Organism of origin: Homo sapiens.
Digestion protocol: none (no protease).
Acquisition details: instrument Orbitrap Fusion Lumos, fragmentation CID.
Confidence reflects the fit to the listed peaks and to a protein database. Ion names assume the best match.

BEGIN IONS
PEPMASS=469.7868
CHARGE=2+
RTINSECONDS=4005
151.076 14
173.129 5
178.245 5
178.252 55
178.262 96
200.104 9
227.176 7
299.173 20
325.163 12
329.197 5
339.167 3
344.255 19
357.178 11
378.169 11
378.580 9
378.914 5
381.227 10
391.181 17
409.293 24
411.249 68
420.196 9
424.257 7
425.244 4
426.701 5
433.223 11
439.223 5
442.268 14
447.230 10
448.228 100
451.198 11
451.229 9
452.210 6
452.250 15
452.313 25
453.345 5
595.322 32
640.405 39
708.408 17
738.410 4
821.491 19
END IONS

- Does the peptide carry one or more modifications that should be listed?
  No, there is none to report.

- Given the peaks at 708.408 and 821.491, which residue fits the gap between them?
  A difference of 113.083 is observed; it matches leucine or isoleucine (L/I), residue mass 113.084.

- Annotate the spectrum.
  344.255 (y3+), 640.405 (y6+), 200.104 (b2+), 299.173 (b3+), 595.322 (b6+), 708.408 (b7+), 821.491 (b8+)

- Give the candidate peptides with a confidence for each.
  1. AQVPAQLLV (confidence 0.99)

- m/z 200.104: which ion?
  The ion at m/z 200.104 is b2+, corresponding to the first 2 residues (AQ), charge 1+.

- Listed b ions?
  b2, b3, b6, b7 and b8.